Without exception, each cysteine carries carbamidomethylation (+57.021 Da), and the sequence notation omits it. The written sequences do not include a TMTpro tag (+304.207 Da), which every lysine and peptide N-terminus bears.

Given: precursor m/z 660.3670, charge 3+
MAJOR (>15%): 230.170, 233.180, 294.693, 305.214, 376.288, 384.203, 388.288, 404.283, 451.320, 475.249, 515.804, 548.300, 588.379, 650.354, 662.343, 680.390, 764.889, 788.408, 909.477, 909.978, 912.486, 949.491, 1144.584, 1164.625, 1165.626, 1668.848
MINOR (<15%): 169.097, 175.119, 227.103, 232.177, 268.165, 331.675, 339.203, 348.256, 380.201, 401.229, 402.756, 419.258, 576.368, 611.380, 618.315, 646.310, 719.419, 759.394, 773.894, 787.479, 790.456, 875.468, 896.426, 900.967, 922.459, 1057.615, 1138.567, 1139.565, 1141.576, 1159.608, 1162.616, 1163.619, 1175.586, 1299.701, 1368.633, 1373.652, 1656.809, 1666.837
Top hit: VPFRPEPGDGGDK
How sure: 90%
Alternatives: none found
Mods: only the fixed ones
Molecular formula: C76[13C]14H141N19[15N]4O26
Theoretical neutral mass: 1978.0769 Da
Error: +1.1 ppm
Cleavages seen: 5 of 12
Species: Rattus norvegicus
Residues the ladder does not order: P2-R4, P5-E6, P7-D9, G10-D12
Peak annotations:
- cleaved tag, 305.21
- a1, 376.29
- int. PFR, 401.23
- b4 2+, 402.76
- b1, 404.28
- y1, 451.32
- y7 2+, 475.25
- b6 2+, 515.80
- b9 2+, 650.35
- y4, 680.39
- b12 2+, 764.89
- b4-NH3, 787.48
- y12 2+, 788.41
- y7, 949.49
- y9, 1175.59
- b9, 1299.70
Likely also present: NENPYPAVAMHK (3+), giving b2 548.30, y2 588.38, b3 662.34, y3 719.42, b4 759.39, y4 790.46, b5 922.46, y7 1057.62

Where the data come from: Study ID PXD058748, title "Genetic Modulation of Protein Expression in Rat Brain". Species sampled: Rattus norvegicus. Experimental condition: material: whole brain. Enzyme: trypsin. Peptides were fragmented with HCD and the spectra were recorded on Orbitrap Fusion.